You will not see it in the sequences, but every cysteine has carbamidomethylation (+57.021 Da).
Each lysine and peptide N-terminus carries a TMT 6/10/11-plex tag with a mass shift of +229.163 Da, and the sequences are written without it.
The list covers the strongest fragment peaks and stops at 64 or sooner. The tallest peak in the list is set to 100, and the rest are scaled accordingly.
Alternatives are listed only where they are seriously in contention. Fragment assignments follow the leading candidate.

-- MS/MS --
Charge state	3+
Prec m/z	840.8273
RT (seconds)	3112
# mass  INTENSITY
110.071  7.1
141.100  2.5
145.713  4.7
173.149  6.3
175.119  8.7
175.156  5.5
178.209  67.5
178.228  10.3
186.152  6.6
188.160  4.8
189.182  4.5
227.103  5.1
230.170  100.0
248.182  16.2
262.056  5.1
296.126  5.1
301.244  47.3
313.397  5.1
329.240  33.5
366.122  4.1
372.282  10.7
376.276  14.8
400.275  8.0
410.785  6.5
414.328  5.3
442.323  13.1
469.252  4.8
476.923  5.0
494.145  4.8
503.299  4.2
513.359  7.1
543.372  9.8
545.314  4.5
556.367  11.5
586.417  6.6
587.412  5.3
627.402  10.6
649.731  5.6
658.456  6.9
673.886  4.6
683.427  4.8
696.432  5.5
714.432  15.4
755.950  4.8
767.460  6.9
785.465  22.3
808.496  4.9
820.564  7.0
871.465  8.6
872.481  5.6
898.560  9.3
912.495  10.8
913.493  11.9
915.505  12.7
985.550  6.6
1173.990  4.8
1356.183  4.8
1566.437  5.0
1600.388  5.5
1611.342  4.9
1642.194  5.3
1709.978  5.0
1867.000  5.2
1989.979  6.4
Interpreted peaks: 376.276 (y1 +K), 820.564 (y3 +SK), 410.785 (y3^2), 329.240 (b1 +V), 442.323 (b2 +L), 556.367 (b3 +N), 627.402 (b4 +A), 714.432 (b5 +S), 785.465 (b6 +A), 898.560 (b7 +I), 696.432 (b5-H2O), 767.460 (b6-H2O), 301.244 (a1), 414.328 (a2), 230.170 (whole tag)
Match: VLNASAIPEGQYIDSKK
Confidence: 99%
Alternatives: none
Mods: only the fixed ones; Mass error: +1.3 ppm; Intensity explained: 45%; Cleavages seen: 9 of 16; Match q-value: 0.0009; Protein: Myosin-2 (Myh2, G3UW82); Position in protein: 731-747; Protein's organism: Mus musculus; Measured neutral mass: 2519.460 Da

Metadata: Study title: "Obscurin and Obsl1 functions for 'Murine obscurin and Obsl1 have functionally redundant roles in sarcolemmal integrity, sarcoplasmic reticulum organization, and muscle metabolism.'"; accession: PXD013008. Organism of origin: Mus musculus. Sample conditions: run type: fraction series; material: soleus muscle. Proteolysis was carried out with trypsin. Acquired on LTQ Orbitrap Elite with HCD.